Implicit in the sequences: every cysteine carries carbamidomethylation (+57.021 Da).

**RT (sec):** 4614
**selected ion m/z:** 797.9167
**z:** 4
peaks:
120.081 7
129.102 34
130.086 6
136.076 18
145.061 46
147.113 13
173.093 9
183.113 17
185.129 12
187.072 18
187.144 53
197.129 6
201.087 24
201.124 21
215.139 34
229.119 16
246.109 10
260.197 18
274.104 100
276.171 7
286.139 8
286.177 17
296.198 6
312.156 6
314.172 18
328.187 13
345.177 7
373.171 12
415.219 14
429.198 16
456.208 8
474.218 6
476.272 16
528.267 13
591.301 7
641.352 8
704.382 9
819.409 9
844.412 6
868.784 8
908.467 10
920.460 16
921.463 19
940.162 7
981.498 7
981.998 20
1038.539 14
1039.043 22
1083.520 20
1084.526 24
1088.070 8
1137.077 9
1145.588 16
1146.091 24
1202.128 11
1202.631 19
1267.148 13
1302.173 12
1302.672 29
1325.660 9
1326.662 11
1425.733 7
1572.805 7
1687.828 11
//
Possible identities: {"SGEVTLAEIDVIFKDFVNKYTDLDSELK": "99%"}
Taxon: Homo sapiens
Observed mass: 3187.638 Da
Residues the ladder does not order: S1-G2, L6-I12, F13-V17, N18-K19, S25-E26
Annotated peaks: 274.10: b3 | 145.06: b2 | 129.10: y1-18 | 1084.53: y9 13C | 1083.52: y9 | 314.17: int. LAE | 260.20: y2 | 136.08: imm Y | 286.18: int. TLA | 476.27: y4 | 920.46: y8 | 429.20: int. AEID | 415.22: int. TLAE | 147.11: y1 | 328.19: int. IDV | 373.17: b4 | 1326.66: y11 13C | 246.11: a3 | 1325.66: y11 | 704.38: y6 | 819.41: y7 | 456.21: b5-18 | 286.14: int. GEV | 120.08: imm F | 345.18: a4 | 591.30: y5 | 981.50: y16(2+) | 130.09: y1-17 | 474.22: b5

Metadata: The sample was sourced from Homo sapiens. Sample conditions: clinical group: histologically normal; time: adult; material: natural killer cells; extract: basic reversed-phase peptide fractionation; method: basic reversed-phase fractionation, LTQ Orbitrap Elite; fraction: 14. For digestion, trypsin was used. Fragmentation type: HCD.